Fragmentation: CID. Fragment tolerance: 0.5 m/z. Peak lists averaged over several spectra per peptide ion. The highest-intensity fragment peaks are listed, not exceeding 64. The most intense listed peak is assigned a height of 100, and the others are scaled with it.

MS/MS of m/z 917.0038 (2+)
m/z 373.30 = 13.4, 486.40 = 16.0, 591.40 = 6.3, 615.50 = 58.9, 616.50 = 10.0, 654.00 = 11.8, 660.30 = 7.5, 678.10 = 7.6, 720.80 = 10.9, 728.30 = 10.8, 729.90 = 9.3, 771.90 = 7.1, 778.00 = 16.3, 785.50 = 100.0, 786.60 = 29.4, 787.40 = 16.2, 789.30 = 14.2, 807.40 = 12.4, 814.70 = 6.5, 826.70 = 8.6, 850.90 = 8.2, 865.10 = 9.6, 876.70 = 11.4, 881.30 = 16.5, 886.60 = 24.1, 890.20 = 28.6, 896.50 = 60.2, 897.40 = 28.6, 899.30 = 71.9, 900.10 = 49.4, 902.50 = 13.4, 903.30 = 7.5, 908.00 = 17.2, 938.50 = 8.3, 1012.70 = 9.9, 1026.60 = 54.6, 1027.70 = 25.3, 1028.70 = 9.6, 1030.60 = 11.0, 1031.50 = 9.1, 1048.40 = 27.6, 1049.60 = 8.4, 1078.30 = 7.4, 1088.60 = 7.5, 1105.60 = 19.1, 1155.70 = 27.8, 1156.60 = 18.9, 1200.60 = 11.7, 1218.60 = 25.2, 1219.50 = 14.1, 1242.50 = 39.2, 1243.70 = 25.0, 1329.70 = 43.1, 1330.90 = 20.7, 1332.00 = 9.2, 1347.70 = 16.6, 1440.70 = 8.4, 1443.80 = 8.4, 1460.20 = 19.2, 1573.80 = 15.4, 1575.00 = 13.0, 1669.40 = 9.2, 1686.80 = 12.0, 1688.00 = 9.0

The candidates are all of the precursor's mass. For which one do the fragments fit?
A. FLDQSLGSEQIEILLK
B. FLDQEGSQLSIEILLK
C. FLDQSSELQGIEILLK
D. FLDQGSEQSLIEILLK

C fits best. Number of matched b and y ions: 14 for A, 13 for B, 19 for C and 12 for D.

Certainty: very strong, 99%
Peak identities: y3 = 373.30 | y4 = 486.40 | y5 = 615.50 | y6 = 728.30 | y7 = 785.50 | y9 = 1026.60 | y10 = 1155.70 | y11 = 1242.50 | y12 = 1329.70 | b5 = 591.40 | b6 = 678.10 | b7 = 807.40 | b9 = 1048.40 | b10 = 1105.60 | b11 = 1218.60 | b12 = 1347.70 | b14 = 1573.80 | b15 = 1686.80 | y8-NH3 = 896.50 | y13-NH3 = 1440.70 | b6-H2O = 660.30 | b7-H2O = 789.30 | b8-H2O = 902.50 | b9-H2O = 1030.60 | b10-NH3 = 1088.60 | b11-H2O = 1200.60 | b13-NH3 = 1443.80 | prec-H2O++ = 908.00 | y5 isotope = 616.50 | y7 isotope = 786.60 | y8-NH3 isotope = 897.40 | y9 isotope = 1027.70 | b9 isotope = 1049.60 | y10 isotope = 1156.60 | b11 isotope = 1219.50 | y11 isotope = 1243.70 | b14 isotope = 1575.00 | b15 isotope = 1688.00